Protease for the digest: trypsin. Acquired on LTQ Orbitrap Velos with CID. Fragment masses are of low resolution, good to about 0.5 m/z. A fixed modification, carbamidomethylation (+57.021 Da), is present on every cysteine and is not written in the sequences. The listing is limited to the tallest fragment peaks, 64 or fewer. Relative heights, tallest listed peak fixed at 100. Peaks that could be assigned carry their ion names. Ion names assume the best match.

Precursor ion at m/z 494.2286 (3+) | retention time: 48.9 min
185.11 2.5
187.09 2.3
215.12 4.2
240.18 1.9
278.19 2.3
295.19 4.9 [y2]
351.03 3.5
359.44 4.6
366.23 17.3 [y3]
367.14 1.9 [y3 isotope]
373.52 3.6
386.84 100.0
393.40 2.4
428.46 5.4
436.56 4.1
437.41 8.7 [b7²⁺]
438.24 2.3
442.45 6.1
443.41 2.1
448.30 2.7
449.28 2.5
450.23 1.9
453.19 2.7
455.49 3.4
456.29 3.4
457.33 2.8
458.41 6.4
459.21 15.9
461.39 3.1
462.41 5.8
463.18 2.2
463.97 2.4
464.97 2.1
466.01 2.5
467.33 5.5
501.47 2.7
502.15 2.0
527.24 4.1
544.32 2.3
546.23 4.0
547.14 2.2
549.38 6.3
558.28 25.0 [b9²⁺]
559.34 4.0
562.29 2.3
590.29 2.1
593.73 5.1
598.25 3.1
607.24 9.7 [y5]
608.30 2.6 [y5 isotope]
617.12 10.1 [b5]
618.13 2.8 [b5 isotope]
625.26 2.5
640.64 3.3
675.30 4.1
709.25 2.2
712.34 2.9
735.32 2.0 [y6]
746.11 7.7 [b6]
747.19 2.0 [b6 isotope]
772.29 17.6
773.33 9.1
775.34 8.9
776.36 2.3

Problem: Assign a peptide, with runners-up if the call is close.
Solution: HCGDFEQQLANR[Label:13C(6)] (confidence 99%)

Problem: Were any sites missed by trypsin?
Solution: There are none.

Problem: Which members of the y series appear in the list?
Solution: y2, y3, y5 and y6.